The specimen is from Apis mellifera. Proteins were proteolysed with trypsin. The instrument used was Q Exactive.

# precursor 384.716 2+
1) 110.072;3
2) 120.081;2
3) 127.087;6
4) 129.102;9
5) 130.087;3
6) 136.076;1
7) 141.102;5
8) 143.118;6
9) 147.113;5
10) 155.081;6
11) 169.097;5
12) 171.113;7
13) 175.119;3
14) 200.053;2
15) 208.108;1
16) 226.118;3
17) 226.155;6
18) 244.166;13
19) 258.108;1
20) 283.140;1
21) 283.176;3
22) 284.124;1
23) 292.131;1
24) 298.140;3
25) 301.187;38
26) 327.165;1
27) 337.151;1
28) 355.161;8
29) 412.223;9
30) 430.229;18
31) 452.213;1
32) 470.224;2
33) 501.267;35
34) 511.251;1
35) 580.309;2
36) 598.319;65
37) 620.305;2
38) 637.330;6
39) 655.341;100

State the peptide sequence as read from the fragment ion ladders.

Precursor m/z 384.716, charge 2+, neutral mass 767.417 Da.

Stepping through the y ions from the C-terminus, beginning from water plus a proton (19.018):
y1 147.113: +128.095 = K
y2 244.166: +97.053 = P
y3 301.187: +57.021 = G
y4 430.229: +129.042 = E
y5 501.267: +71.038 = A
y6 598.319: +97.052 = P
y7 655.341: +57.022 = G
The last y ion falls 113.08 short of MH+, which corresponds to L/I

Peptide: IGPAEGPK | calculated mass: 767.418 Da. Note that the steps do not separate L from I.

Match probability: 99%
Ions assigned:
mz,ion
127.087,int. GP-CO
129.102,y1-H2O+
130.087,y1-NH3+
141.102,int. PA-CO
143.118,a2+
147.113,y1+
155.081,int. GP
169.097,int. PA
171.113,b2+
226.118,int. GPA
226.155,y2-H2O+
244.166,y2+
258.108,int. AEG
283.176,y3-H2O+
284.124,int. EGP
298.140,int. PAE
301.187,y3+
355.161,int. GPAE
412.223,y4-H2O+
430.229,y4+
452.213,int. PAEGP
501.267,y5+
580.309,y6-H2O+
598.319,y6+
637.330,y7-H2O+
655.341,y7+